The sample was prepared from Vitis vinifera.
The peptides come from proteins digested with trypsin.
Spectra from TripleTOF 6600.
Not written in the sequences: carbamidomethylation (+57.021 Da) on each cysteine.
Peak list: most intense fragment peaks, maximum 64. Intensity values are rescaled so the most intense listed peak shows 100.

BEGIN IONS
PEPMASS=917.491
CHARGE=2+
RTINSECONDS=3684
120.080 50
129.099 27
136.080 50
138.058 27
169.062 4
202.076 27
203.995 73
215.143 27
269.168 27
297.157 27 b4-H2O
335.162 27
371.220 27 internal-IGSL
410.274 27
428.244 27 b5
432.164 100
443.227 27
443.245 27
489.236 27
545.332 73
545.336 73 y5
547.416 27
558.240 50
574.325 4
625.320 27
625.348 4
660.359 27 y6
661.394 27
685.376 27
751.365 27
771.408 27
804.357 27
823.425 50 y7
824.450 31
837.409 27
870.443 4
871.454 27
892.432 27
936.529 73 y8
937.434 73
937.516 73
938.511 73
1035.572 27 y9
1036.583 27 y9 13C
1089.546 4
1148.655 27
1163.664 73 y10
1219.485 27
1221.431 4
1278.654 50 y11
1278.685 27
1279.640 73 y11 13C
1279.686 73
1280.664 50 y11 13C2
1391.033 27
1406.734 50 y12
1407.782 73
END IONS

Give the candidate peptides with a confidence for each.
IGGSLQDQVLYDIGSLR [very strong]